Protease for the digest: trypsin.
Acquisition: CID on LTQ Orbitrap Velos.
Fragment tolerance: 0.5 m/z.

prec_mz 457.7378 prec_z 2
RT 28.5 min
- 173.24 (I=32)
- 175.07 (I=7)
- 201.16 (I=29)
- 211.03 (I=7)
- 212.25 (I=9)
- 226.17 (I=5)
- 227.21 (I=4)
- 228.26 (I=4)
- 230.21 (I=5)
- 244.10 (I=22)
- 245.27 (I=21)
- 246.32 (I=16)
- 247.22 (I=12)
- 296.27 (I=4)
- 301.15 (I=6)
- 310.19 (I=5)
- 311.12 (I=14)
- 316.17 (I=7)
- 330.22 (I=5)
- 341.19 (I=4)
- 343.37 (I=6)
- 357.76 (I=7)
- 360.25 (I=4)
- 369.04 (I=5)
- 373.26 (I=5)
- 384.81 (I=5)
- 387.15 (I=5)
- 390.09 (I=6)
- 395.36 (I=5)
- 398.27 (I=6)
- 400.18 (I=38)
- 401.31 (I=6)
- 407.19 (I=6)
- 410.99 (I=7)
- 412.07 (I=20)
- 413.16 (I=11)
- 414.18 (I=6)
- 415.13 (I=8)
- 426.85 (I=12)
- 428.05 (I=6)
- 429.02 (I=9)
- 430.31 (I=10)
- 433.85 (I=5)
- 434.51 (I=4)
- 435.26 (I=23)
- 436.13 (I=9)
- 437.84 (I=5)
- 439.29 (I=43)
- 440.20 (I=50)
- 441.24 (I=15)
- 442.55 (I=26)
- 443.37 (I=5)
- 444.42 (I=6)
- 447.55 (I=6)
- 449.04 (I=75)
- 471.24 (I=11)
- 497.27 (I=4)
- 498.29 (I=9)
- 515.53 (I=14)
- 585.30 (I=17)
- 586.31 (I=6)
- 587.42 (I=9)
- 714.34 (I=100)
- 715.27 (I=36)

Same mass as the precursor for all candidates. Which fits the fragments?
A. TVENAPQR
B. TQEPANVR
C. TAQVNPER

A.

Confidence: near certain
Annotation:
173.24	a2+
175.07	y1+
201.16	b2+
330.22	b3+
400.18	y3+
401.31	y3+ M+1
449.04	parent-H2O++
471.24	y4+
497.27	b5-H2O+
498.29	b5-NH3+
585.30	y5+
586.31	y5+ M+1
714.34	y6+
715.27	y6+ M+1